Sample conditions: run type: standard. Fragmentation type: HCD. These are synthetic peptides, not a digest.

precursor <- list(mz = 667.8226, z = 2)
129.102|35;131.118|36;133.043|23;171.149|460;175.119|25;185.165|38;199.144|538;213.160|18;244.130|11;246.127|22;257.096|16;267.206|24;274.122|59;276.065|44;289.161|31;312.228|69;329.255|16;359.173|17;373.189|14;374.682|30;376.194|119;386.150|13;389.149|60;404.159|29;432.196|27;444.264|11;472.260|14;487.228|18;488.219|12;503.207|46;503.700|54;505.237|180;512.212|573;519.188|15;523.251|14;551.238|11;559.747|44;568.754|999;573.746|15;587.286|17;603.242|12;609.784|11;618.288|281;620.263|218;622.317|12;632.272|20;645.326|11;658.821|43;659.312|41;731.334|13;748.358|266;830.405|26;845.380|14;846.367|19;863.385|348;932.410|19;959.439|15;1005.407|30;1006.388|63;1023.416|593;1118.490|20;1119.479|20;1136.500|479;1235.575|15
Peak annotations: y10^2+ (568.754) | y9 (1023.416) | y9^2+ (512.212) | b2 (199.144) | y10 (1136.500) | a2 (171.149) | y8 (863.385) | y11^2+ (618.288) | y7 (748.358) | y6 (620.263) | y5 (505.237) | y4 (376.194) | b3 (312.228) | y9-NH3 (1006.388) | internal-IC(cam)D (389.149) | internal-IC(cam) (274.122) | y9-NH3^2+ (503.700) | y9-H2O^2+ (503.207) | internal-C(cam)D (276.065) | y10-H2O^2+ (559.747) | parent-H2O^2+ (658.821) | parent-NH3^2+ (659.312) | internal-VI-CO (185.165) | y3 (289.161) | y9-H2O (1005.407) | y7^2+ (374.682) | internal-C(cam)DK (404.159) | y8^2+ (432.196) | b7 (830.405) | y1 (175.119) | Imm-C(cam) (133.043) | internal-IC(cam)-CO (246.127) | y10-H2O (1118.490) | y10-NH3 (1119.479) | y8-NH3 (846.367) | internal-VI (213.160) | y5-H2O (487.228) | b5 (587.286) | y11 (1235.575) | internal-C(cam)DKD (519.188) | y8-H2O (845.380) | b4 (472.260) | internal-VIC(cam) (373.189) | y7-NH3 (731.334) | internal-VIC(cam)D (488.219) | y6-NH3 (603.242) | internal-DK (244.130) | a4 (444.264)
Candidate: VVIC(cam)DKDESGGR, probability 99%
Cleavages seen: 10 of 11